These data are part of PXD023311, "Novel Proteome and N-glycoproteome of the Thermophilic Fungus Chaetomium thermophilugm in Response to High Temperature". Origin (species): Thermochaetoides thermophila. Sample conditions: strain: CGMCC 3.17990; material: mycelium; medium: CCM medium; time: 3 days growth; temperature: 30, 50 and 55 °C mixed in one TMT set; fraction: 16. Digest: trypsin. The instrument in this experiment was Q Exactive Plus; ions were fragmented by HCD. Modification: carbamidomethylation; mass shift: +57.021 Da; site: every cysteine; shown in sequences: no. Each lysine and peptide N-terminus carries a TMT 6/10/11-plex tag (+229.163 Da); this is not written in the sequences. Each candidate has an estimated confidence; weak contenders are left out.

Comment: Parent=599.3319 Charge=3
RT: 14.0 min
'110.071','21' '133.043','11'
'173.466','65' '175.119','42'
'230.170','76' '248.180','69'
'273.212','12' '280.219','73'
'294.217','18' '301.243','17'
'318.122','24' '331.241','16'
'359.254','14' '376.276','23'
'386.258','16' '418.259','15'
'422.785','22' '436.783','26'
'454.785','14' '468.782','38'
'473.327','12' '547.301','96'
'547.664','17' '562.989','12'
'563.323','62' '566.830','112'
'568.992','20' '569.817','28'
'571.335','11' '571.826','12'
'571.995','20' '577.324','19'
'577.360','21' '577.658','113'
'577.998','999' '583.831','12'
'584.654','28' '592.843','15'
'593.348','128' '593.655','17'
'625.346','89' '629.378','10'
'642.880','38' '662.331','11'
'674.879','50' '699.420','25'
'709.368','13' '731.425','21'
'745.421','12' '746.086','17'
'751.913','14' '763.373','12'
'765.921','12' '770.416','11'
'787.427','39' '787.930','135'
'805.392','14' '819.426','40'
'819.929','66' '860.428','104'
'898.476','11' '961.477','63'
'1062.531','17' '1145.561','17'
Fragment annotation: y1 175.119; y4 547.301; y5 662.331; y6 763.373; y7 860.428; y8 961.477; y9 1062.531; b1 2+ 294.217; b3 2+ 418.259; b4 2+ 468.782; b7 2+ 625.346; b8 2+ 674.879; b9 2+ 731.425; y2-NH3 318.122; y10-CH4SO 1145.561; precursor-CH4SO 3+ 577.998; precursor-NH3 3+ 593.655; imm(C(cam)) 133.043; tag ion 230.170
ID: KM[Oxidation]TTPTDVLCR (confidence 0.99)
Modified residues: oxidation on M2
Calculated mass: 1794.9738 Da
Mass error: +0.1 ppm
Backbone bonds with an ion: 10 of 10
Protein: non-specific serine/threonine protein kinase (CTHT_0007940, G0RZX2)
Location: 243-253
Taxon: Chaetomium thermophilum
Observed mass: 1794.974 Da